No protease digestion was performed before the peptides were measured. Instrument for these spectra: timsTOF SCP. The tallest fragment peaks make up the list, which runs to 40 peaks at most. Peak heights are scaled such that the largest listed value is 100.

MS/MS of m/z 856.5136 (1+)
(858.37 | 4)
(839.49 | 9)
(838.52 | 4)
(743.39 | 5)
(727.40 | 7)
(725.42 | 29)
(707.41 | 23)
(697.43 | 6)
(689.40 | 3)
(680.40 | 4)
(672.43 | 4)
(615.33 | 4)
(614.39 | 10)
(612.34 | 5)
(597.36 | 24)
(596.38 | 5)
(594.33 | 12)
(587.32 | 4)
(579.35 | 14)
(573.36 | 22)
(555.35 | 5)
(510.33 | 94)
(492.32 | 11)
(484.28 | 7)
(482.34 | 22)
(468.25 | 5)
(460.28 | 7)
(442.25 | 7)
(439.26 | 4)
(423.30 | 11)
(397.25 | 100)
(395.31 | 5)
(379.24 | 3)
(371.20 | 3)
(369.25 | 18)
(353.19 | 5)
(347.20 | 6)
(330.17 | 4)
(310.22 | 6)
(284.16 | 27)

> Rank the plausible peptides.
1. SPVLISQL	0.99

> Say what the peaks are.
347.20 y3, 460.28 y4, 573.36 y5, 672.43 y6, 284.16 b3, 397.25 b4, 510.33 b5, 597.36 b6, 725.42 b7, 555.35 y5-H2O, 379.24 b4-H2O, 492.32 b5-H2O, 579.35 b6-H2O, 707.41 b7-H2O, 369.25 a4, 482.34 a5, 697.43 a7, 838.52 p-H2O, 839.49 p-NH3, 310.22 int. PVL, 423.30 int. PVLI

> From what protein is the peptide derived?
Protein transport protein Sec16A (SEC16A, O15027), residues 1841 to 1848.

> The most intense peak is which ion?
The signal at m/z 397.25 corresponds to b4, namely the first 4 residues (SPVL), charge 1+.